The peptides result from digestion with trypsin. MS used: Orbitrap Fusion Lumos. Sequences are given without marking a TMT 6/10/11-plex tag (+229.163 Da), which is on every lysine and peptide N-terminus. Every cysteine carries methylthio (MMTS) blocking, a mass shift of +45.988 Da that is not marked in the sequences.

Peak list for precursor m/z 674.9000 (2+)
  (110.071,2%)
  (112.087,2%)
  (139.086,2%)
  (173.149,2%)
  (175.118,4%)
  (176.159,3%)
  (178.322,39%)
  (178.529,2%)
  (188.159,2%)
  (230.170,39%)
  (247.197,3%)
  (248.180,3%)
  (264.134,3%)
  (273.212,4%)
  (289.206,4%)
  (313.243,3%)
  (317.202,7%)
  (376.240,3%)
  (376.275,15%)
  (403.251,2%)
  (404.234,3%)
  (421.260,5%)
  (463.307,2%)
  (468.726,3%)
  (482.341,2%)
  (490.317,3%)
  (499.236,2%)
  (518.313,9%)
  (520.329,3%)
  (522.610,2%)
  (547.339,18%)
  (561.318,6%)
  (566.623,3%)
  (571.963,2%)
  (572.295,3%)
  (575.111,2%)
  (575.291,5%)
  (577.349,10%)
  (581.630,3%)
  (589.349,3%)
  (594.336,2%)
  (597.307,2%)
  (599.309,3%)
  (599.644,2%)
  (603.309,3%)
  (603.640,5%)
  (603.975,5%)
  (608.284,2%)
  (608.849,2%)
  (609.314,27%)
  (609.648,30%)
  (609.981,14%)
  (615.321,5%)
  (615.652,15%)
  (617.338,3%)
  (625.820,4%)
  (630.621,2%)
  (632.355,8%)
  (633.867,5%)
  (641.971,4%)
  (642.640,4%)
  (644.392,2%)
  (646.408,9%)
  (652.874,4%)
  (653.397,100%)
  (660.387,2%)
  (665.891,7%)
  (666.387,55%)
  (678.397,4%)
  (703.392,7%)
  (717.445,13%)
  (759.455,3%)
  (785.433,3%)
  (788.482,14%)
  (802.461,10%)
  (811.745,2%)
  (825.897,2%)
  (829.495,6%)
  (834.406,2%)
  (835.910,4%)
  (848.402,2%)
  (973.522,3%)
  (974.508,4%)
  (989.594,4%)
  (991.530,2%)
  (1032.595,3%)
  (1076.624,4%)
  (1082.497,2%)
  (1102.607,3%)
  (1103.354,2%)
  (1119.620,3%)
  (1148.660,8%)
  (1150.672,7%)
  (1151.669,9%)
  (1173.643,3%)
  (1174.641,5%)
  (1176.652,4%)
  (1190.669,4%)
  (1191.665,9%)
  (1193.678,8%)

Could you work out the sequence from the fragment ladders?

From precursor m/z 674.9000 and charge 2+, the neutral mass comes to 1347.785 Da.

y series from the C-terminal end, starting value H2O + H+ (19.018):
y1 376.275: +357.257 = K(+229.16)
y2 490.317: +114.042 = N
y3 547.339: +57.022 = G
y4 646.408: +99.069 = V
y5 717.445: +71.037 = A
y6 788.482: +71.037 = A
y8 1032.595: +244.113 = a gap, perhaps F + P, or L/I + M
From the last y ion to the whole peptide (MH+): 316.20 = S with the terminal +229.16

b ions, from the N-terminus, starting at a proton (1.007):
b1 317.202: +316.195 = S with the terminal +229.16
b2 404.234: +87.032 = S
b3 561.318: +157.084 = R(+0.98)
b4 632.355: +71.037 = A
b5 703.392: +71.037 = A
b6 802.461: +99.069 = V
b8 973.522: +171.061 = a gap, perhaps G + N
Step from the last b ion to MH+ less water: 357.26 = K(+229.16)

Match: SSR[+0.9840]AAVGNK, calculated mass 1347.788 Da.

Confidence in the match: probable
Fragment annotation: 376.275 y1, 490.317 y2, 547.339 y3, 646.408 y4, 717.445 y5, 788.482 y6, 1032.595 y8, 317.202 b1, 404.234 b2, 561.318 b3, 632.355 b4, 703.392 b5, 802.461 b6, 973.522 b8, 785.433 b6-NH3, 289.206 a1, 376.240 a2, 665.891 prec-H2O++, 666.387 prec-NH3++, 230.170 tag ion